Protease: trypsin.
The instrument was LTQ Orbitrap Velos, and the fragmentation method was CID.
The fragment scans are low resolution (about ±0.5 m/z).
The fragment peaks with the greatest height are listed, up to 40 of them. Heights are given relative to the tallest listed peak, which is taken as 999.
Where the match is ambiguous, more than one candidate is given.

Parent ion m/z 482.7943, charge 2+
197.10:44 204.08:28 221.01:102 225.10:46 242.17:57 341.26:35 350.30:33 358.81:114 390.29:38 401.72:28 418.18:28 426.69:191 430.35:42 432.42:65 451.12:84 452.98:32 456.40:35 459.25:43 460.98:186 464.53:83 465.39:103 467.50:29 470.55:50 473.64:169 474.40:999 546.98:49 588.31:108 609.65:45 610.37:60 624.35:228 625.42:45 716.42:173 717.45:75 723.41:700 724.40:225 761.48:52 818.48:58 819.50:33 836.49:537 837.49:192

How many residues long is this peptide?
Residue count: 9.

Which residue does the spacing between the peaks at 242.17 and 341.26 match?
Peak-to-peak difference 99.09; matches valine (V), residue mass 99.07.

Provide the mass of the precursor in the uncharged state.
With 1.00728 as the proton mass, (m/z − 1.00728) × 2 = 963.574 Da.

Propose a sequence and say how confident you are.
KIVYASVGK
How sure: secure

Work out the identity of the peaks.
y(2) = 204.08, y(4) = 390.29, y(6) = 624.35, y(7) = 723.41, y(8) = 836.49, b(2) = 242.17, b(3) = 341.26, b(7) = 761.48, b(2)-NH3 = 225.10, p-H2O(2+) = 473.64, y(6) 13C = 625.42, y(7) 13C = 724.40, y(8) 13C = 837.49

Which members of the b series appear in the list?
b2, b3 and b7.

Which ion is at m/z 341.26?
Peak m/z 341.26 -> b(3): the first 3 residues (KIV), charge 1+.

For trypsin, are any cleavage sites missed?
The missed-cleavage count is 1, with no cut after K1.